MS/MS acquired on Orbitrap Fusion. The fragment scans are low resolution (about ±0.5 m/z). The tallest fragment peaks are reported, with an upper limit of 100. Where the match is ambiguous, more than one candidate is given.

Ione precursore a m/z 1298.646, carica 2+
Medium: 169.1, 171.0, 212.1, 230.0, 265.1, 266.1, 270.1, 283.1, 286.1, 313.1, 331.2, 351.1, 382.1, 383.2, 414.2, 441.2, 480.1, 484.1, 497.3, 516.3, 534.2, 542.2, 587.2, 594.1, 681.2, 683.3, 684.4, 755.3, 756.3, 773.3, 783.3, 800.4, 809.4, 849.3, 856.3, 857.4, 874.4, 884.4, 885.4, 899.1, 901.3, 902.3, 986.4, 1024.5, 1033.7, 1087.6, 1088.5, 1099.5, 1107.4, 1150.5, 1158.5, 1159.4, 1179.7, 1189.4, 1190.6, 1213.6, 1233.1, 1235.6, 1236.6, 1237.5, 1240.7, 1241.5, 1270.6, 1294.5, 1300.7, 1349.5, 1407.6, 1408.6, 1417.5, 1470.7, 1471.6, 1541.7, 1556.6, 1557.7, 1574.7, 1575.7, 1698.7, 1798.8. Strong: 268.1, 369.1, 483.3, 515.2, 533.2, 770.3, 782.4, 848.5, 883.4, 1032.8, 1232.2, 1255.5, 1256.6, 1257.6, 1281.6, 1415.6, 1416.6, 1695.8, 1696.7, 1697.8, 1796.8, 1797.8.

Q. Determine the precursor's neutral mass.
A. 2595.277 Da, obtained as 2 × (m/z − 1.00728).

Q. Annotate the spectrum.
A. 1255.5 -> y(12), 1256.6 -> y(12) iso1, 1695.8 -> y(16), 1232.2 -> y(24)-H2O++, 1796.8 -> y(17), 1032.8 -> y(20)++, 1797.8 -> y(17) iso1, 483.3 -> y(4), 533.2 -> b(5), 770.3 -> y(7), 515.2 -> b(5)-H2O, 848.5 -> y(16)++, 883.4 -> b(9)-H2O, 683.3 -> y(6), 283.1 -> y(2), 800.4 -> b(8), 1470.7 -> y(14), 414.2 -> b(4)-H2O, 901.3 -> b(9), 1087.6 -> y(10), 382.1 -> y(3), 1471.6 -> y(14) iso1, 1158.5 -> y(11), 484.1 -> y(4) iso1, 534.2 -> b(5) iso1, 286.1 -> b(3)-H2O, 265.1 -> y(2)-H2O, 1088.5 -> y(10) iso1, 516.3 -> b(5)-H2O iso1, 986.4 -> y(9), 885.4 -> y(8), 1213.6 -> b(12), 1159.4 -> y(11) iso1, 899.1 -> y(17)++, 902.3 -> b(9) iso1

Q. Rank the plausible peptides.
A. DSTQTPAVTPQSQPATTDSTVTVQK[Label:13C(6)15N(2)]
Conf.: very high
Also possible: none found

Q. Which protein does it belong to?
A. Carnitine O-palmitoyltransferase 2, mitochondrial (CPT2, P23786), residues 390 to 414.

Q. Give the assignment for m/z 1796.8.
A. At m/z 1796.8 the ion is y(17), which denotes the last 17 residues (TPQSQPATTDSTVTVQK), charge 1+.